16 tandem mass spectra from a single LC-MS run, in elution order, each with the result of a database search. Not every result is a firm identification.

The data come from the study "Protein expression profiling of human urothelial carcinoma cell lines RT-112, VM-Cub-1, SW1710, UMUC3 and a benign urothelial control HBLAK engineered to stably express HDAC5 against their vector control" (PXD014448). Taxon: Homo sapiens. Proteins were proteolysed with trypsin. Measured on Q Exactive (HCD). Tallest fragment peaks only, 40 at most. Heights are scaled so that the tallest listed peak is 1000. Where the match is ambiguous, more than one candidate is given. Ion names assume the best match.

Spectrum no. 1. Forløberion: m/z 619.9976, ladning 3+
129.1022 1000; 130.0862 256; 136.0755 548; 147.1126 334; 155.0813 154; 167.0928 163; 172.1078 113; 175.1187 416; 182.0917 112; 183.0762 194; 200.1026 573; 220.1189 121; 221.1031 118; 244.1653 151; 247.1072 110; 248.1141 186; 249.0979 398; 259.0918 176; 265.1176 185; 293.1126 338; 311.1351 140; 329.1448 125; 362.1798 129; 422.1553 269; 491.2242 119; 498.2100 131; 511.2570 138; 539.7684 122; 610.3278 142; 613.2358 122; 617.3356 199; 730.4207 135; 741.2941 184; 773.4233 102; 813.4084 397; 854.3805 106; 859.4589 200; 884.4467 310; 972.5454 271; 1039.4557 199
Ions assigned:
147.1126: y1
813.4084: b7
884.4467: b8
539.7684: b9^2+
129.1022: y1-18
130.0862: y1-17
136.0755: immonium Y
Best match: RLLEGEDAH(cam)LTQYKK (0.30); RLLEGEDAHLTQYK(cam)K (0.10)

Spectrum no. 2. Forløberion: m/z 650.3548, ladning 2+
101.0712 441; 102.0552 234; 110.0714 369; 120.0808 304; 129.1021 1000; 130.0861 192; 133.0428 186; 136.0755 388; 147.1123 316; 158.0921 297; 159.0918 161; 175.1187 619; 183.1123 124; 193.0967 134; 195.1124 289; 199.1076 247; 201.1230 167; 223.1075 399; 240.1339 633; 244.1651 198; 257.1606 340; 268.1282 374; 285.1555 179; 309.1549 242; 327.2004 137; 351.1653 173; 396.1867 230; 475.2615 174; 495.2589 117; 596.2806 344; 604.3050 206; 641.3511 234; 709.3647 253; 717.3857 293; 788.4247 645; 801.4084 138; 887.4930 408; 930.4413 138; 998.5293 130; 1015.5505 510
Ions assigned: none made
Best match: unidentified

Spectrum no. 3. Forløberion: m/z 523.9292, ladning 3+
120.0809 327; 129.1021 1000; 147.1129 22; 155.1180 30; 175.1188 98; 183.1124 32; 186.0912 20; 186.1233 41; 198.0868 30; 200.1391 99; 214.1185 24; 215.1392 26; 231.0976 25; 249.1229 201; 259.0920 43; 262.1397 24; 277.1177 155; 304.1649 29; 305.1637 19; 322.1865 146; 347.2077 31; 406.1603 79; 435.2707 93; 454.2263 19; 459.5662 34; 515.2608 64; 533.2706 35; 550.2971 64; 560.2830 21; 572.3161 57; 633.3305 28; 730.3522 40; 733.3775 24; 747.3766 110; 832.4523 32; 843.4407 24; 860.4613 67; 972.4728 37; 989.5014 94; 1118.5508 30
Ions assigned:
175.1188: y1
322.1865: y2
435.2707: y3
550.2971: y4
200.1391: b2
347.2077: b3
305.1637: y2-17
533.2706: y4-17
183.1124: b2-17
406.1603: internal FEE
120.0809: immonium F
Best match: AKFEELNM(cam)DLFR (0.35); AKFE(cam)ELNMDLFR (0.35)

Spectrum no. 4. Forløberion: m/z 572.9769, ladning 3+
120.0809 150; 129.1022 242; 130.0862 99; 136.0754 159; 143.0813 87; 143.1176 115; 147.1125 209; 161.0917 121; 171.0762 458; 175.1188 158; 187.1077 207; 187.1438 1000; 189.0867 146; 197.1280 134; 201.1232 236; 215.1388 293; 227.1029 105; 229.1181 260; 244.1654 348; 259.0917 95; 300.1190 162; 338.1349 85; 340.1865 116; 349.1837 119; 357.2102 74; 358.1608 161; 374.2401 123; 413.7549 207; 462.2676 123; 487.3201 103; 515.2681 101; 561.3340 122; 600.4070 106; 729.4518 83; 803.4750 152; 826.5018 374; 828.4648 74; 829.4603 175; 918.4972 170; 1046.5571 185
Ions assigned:
175.1188: y1
349.1837: y3
462.2676: y4
561.3340: y5
803.4750: y7
918.4972: y8
1046.5571: y9
215.1388: b2
515.2681: y9-17^2+
197.1280: b2-18
187.1438: a2
358.1608: internal VEE
Best match: TIVEEVQDGK(cam)VISSR (0.75)

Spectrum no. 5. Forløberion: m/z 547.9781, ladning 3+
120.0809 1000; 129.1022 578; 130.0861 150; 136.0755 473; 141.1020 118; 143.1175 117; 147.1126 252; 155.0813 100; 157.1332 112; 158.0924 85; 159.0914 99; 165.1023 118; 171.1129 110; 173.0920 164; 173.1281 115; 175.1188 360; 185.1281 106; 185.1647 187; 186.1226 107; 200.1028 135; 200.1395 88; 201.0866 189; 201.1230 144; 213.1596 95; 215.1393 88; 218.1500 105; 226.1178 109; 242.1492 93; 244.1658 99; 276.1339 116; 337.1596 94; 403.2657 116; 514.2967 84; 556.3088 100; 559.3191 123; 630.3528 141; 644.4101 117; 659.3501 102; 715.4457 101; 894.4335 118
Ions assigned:
147.1126: y1
218.1500: y2
403.2657: y3
644.4101: y5
715.4457: y6
556.3088: b5
129.1022: y1-18
130.0861: y1-17
200.1395: y2-18
201.1230: y2-17
514.2967: y4-17
226.1178: b2-17
Best match: NKLAELEEALQK(cam)AK (0.40)

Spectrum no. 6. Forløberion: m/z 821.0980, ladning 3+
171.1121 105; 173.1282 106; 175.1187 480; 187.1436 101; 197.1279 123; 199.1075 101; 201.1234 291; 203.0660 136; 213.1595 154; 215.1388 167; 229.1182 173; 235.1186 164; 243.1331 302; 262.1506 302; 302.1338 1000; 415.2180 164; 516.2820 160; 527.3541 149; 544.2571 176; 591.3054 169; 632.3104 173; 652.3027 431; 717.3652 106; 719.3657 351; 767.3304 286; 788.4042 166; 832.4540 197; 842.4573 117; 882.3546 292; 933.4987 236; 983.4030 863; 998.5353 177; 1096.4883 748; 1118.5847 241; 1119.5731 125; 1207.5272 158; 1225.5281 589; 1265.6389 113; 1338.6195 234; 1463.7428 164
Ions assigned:
175.1187: y1
591.3054: y5
719.3657: y6
832.4540: y7
933.4987: y8
1118.5847: y10
1265.6389: y11
1463.7428: y13
197.1279: b2
717.3652: b6
788.4042: b7
998.5353: b9
Best match: VPTQPH(cam)APIPTFGQTIQTTVDR (0.55); (cam)-VPTQPHAPIPTFGQTIQTTVDR (0.15)

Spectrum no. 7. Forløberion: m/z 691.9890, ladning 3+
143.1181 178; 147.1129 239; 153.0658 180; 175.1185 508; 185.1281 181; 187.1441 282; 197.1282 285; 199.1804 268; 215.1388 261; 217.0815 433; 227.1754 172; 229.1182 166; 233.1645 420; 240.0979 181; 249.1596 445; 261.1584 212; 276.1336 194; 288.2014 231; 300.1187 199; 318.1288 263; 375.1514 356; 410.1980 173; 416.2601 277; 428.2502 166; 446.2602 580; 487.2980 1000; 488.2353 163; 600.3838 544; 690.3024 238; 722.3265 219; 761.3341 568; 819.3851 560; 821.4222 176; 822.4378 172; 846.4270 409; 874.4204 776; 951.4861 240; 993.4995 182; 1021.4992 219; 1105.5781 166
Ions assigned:
147.1129: y1
488.2353: y4
761.3341: y7
217.0815: b2
Best match: TDKETSEEKPPAEGSEDPK (0.40); DSDRRPFVC(cam)SDC(cam)GKAFR via the M+1 peak (0.15)

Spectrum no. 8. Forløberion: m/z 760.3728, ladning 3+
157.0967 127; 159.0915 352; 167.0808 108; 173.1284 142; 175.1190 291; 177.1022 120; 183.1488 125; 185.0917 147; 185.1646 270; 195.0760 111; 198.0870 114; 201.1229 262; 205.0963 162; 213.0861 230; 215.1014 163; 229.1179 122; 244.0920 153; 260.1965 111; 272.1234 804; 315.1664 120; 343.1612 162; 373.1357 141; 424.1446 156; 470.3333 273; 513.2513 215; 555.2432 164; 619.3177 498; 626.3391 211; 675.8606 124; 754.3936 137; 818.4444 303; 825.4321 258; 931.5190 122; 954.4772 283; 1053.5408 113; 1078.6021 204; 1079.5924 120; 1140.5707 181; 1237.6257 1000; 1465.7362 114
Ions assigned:
175.1190: y1
513.2513: y4
626.3391: y5
754.3936: y6
825.4321: y7
954.4772: y8
1053.5408: y9
1140.5707: y10
1237.6257: y11
619.3177: y11^2+
675.8606: y12^2+
1465.7362: y13
215.1014: b2
272.1234: b3
343.1612: b4
315.1664: a4
157.0967: internal GV
167.0808: internal PS-18
185.0917: internal PS
201.1229: internal DL-28
229.1179: internal DL
244.0920: internal DGA
373.1357: internal DGAE
159.0915: immonium W
Best match: VDGAEWGVDLPSVEAQLGSH(cam)R (0.70)

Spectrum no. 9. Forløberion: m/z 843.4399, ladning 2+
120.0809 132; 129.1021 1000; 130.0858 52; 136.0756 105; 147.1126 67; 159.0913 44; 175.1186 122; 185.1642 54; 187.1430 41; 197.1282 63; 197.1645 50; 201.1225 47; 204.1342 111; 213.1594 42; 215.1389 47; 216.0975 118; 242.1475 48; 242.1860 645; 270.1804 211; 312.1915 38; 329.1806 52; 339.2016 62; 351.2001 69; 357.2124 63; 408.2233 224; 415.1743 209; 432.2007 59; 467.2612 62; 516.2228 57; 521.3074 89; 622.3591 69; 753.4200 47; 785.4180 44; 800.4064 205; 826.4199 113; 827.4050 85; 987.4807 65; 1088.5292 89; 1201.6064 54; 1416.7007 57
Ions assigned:
147.1126: y1
204.1342: y2
351.2001: y3
408.2233: y4
521.3074: y5
622.3591: y6
785.4180: y7
987.4807: y9
1088.5292: y10
1201.6064: y11
1416.7007: y13
270.1804: b2
357.2124: b3
130.0858: y1-17
339.2016: b3-18
467.2612: b4-18
129.1021: a1
242.1860: a2
187.1430: internal LT-28
197.1282: internal LT-18
201.1225: internal LS
215.1389: internal LT
216.0975: internal SQ
242.1475: internal QL
329.1806: internal LSQ
120.0809: immonium F
136.0756: immonium Y
Best match: (cam)-VLSQLTSDYTIGFGK (0.70)

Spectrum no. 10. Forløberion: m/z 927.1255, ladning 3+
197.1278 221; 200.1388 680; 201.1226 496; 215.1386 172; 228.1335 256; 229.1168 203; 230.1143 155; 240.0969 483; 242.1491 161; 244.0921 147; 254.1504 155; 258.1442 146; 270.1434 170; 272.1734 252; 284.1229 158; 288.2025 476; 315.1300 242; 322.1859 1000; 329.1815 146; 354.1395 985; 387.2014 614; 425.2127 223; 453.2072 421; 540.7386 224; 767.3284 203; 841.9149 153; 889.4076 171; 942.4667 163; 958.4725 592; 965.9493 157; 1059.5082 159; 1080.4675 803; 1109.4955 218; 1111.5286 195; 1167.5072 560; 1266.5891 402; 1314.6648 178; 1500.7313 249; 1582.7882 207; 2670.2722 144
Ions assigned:
958.4725: y9
1314.6648: y13
1500.7313: y15
240.0969: b2-17
354.1395: b3-17
453.2072: b4-17
767.3284: b7-17
242.1491: internal AVA
244.0921: internal GEG
258.1442: internal GLS
315.1300: internal DQA
Best match: QQNVDQAVATLQ(-nh3)GEGLSVTGTVC(cam)HVGK (0.15); QQNVDQ(-nh3)AVATLQGEGLSVTGTVC(cam)HVGK (0.15)

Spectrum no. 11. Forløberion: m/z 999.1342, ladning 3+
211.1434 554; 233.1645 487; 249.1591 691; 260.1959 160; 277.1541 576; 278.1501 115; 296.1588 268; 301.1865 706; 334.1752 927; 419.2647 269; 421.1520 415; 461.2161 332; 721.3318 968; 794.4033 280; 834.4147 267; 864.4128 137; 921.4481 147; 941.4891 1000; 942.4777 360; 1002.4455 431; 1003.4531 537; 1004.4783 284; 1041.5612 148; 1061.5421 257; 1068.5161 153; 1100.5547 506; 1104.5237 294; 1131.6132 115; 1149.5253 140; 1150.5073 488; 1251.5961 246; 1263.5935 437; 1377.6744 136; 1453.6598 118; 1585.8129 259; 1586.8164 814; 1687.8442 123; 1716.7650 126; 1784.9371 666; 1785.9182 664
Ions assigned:
301.1865: y3
461.2161: y4
721.3318: y6
834.4147: y7
921.4481: y8
1068.5161: y9
277.1541: b2
334.1752: b3
1002.4455: y17-18^2+
249.1591: a2
421.1520: internal PYC(cam)
Best match: YLGIPGDKEYC(cam)ISSDDLFSLPYC(cam)PGK via the M+1 peak (0.90)
Modified residues: carbamidomethylation on C11 and carbamidomethylation on C23
Theoretical neutral mass: 2993.3827 Da
Backbone bonds with an ion: 8 of 25

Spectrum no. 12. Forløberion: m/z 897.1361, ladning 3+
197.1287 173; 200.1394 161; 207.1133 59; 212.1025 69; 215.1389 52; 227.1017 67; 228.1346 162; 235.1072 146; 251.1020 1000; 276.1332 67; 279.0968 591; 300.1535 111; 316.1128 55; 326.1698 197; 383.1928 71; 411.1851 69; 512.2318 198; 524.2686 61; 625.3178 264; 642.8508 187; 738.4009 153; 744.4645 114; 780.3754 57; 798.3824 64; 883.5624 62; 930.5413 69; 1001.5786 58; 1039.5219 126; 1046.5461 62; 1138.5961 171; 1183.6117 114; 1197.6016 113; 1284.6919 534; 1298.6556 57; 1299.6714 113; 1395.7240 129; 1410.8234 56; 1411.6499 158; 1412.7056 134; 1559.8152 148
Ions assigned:
744.4645: y6
930.5413: y7
1001.5786: y8
1284.6919: y11
642.8508: y11^2+
1559.8152: y13
279.0968: b2
1395.7240: y12-17
251.1020: a2
197.1287: internal PV
200.1394: internal QV-28
228.1346: internal QV
276.1332: internal FQ
300.1535: internal GEL
316.1128: internal EGE
326.1698: internal PVE
383.1928: internal PVEG
512.2318: internal PVEGE
625.3178: internal PVEGEL
Best match: DYIPVEGELLFQPGEAWKELQVK via the M+1 peak (0.90)
Modified residues: none
Theoretical neutral mass: 2687.3847 Da
Backbone bonds with an ion: 6 of 22
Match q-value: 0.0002

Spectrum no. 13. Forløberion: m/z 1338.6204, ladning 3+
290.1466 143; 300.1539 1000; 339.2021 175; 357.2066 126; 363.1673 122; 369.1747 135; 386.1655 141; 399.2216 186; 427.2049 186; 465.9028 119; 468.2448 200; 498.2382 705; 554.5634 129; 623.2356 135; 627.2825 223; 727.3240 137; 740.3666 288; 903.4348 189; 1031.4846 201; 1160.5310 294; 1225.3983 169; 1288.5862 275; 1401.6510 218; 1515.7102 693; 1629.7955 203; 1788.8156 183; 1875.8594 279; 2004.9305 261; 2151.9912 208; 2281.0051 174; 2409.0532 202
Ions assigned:
290.1466: y2
427.2049: y3
498.2382: y4
627.2825: y5
740.3666: y6
903.4348: y7
1031.4846: y8
1160.5310: y9
1288.5862: y10
1401.6510: y11
1515.7102: y12
1788.8156: y14
1875.8594: y15
2409.0532: y19
300.1539: b3
399.2216: b4
468.2448: b5-18
363.1673: internal FQS
386.1655: internal QEQ
Best match: LGEVSVESENYVQAVEEFQSC(cam)LNLQEQYLEAHDR via the M+1 peak (0.70); LGEVSVESEN(deam)YVQAVEEFQSC(cam)LNLQEQYLEAHDR (0.10); LGEVSVESENYVQAVEEFQ(deam)SC(cam)LNLQEQYLEAHDR (0.05)

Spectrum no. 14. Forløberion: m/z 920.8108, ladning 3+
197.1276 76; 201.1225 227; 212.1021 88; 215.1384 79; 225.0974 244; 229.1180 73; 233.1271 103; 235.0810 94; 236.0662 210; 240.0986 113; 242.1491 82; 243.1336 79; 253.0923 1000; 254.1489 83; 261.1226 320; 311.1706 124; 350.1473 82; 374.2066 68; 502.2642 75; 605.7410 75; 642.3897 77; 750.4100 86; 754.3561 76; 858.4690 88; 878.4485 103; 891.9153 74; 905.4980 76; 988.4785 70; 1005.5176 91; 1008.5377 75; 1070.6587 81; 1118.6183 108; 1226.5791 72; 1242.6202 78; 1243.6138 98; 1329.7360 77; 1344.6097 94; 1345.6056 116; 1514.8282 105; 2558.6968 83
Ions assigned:
1070.6587: y10
1514.8282: y13
253.0923: b2
350.1473: b3
754.3561: b6
1243.6138: b10
235.0810: b2-18
1226.5791: b10-17
225.0974: a2
374.2066: internal PYI
502.2642: internal PYIQ
Best match: DHPYIQYNVLWEEGKAALEQLLK via the M+3 peak (0.50); DHPYIQYN(deam)VLWEEGKAALEQLLK via the M+2 peak (0.05)

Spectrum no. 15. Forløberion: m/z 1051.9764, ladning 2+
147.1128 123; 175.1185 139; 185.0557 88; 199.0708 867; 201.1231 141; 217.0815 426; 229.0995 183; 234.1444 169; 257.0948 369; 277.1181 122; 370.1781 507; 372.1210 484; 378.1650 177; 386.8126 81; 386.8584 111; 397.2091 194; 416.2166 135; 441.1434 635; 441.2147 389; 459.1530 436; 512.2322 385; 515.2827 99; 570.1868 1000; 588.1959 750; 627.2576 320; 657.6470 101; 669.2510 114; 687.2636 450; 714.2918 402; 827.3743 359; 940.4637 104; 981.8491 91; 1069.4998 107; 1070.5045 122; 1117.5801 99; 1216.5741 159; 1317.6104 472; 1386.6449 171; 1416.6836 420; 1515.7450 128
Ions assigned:
147.1128: y1
234.1444: y2
397.2091: y3
512.2322: y4
627.2576: y5
714.2918: y6
827.3743: y7
940.4637: y8
1069.4998: y9
1216.5741: y10
1317.6104: y11
1416.6836: y12
1515.7450: y13
257.0948: b2
372.1210: b3
459.1530: b4
588.1959: b5
687.2636: b6
441.1434: b4-18
570.1868: b5-18
669.2510: b6-18
229.0995: a2
199.0708: internal SE-18
201.1231: internal VT
217.0815: internal SE
277.1181: internal FE
378.1650: internal TFE
1070.5045: y9 isotope
Best match: C(pyrocam)LDSEVVTFEILSDDYSK (0.75)

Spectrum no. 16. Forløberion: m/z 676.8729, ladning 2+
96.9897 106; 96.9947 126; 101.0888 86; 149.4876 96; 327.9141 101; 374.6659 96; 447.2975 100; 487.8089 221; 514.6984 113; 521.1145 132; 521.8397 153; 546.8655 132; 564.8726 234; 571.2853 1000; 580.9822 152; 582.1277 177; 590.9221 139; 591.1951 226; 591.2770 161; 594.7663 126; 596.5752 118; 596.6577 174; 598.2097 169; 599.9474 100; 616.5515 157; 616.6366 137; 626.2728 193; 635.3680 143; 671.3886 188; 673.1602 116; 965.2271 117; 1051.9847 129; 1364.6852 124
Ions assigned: none made
Best match: no peptide assigned